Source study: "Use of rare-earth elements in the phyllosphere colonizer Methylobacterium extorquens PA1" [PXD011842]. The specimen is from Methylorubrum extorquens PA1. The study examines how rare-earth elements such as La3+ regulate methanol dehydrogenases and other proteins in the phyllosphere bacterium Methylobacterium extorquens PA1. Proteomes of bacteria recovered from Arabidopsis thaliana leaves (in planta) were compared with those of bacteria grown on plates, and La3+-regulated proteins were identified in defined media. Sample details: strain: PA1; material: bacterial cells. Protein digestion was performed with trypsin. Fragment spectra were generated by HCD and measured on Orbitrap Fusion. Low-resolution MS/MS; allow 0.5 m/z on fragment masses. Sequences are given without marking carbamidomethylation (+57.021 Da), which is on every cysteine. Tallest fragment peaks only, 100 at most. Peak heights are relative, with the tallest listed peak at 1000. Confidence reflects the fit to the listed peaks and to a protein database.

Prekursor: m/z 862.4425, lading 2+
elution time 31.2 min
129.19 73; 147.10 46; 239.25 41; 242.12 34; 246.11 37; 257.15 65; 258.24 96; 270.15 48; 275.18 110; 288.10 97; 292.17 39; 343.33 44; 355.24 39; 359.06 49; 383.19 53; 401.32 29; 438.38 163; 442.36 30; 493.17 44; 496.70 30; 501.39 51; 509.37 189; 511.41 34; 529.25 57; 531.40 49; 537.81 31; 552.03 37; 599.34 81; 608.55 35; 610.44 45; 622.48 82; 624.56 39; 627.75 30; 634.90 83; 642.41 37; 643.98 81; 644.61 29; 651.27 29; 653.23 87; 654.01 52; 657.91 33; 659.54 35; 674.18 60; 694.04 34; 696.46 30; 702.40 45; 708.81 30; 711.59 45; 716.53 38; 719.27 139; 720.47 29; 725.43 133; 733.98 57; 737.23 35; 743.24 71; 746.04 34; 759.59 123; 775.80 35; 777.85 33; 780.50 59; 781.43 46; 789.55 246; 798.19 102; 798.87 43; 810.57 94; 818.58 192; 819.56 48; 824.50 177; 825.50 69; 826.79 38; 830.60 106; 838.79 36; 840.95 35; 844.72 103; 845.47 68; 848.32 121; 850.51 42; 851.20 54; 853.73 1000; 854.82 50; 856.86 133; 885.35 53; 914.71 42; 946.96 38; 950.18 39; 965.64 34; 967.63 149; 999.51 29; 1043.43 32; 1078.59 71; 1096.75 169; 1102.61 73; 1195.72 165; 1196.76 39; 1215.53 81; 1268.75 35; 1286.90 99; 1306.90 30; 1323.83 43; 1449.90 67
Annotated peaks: 147.10 is y1 | 275.18 is y2 | 438.38 is y3 | 509.37 is y4 | 622.48 is y5 | 759.59 is y6 | 830.60 is y7 | 967.63 is y8 | 1096.75 is y9 | 1195.72 is y10 | 1323.83 is y11 | 719.27 is y12++ | 798.19 is y14++ | 288.10 is b3 | 401.32 is b4 | 965.64 is b9 | 1102.61 is b10 | 1286.90 is b12 | 643.98 is b12++ | 1449.90 is b13 | 725.43 is b13++ | 129.19 is y1-H2O | 258.24 is y2-NH3 | 1078.59 is y9-H2O | 270.15 is b3-H2O | 511.41 is b5-H2O | 610.44 is b6-H2O | 1268.75 is b12-H2O | 501.39 is a5 | 853.73 is prec-H2O++ | 1196.76 is y10 isotope
First choice: EGTLQVEHAHLAYQK
Posterior probability: 0.99
Modifications: none; Theoretical neutral mass: 1722.8689 Da; Protein match: GTPase HflX (hflX, A0A2N9AQC5); Residues: 149-163; Species: Methylorubrum extorquens